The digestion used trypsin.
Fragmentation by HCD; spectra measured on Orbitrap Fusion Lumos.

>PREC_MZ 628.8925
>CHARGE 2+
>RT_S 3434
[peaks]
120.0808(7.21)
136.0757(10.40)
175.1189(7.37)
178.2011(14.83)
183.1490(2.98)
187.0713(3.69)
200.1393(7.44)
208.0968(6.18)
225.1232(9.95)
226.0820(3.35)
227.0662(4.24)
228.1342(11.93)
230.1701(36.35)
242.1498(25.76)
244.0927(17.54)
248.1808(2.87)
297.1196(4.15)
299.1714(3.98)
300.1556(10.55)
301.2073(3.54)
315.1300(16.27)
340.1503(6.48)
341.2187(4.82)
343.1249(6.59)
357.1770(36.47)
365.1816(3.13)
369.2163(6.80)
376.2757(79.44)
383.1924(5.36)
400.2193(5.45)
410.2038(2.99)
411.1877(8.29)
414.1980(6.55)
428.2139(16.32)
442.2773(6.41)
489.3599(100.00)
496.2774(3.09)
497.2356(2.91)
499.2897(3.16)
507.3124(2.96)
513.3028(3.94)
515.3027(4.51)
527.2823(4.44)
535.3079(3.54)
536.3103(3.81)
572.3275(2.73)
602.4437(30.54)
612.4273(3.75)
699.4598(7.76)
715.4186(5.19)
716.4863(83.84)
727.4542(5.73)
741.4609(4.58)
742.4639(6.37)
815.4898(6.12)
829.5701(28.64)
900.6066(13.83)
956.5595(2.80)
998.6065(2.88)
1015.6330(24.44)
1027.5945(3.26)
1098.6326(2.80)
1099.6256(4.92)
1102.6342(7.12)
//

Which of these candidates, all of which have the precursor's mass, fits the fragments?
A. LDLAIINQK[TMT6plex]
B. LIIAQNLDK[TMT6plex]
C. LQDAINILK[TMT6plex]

LQDAINILK[TMT6plex], listed as C.

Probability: 99%
Fragment annotation: internal-DA 187.0713, internal-IN-CO 200.1393, b2-NH3 225.1232, internal-IN 228.1342, tag ion 230.1701, b2 242.1498, internal-QD 244.0927, internal-AIN 299.1714, internal-DAI 300.1556, internal-QDA 315.1300, b3-NH3 340.1503, internal-INI 341.2187, b3 357.1770, y1 376.2757, a4 400.2193, b4-H2O 410.2038, b4-NH3 411.1877, internal-DAIN 414.1980, b4 428.2139, y2 489.3599, y3 602.4437, y4-NH3 699.4598, y4 716.4863, y5 829.5701, y6 900.6066, y7-NH3 998.6065, y7 1015.6330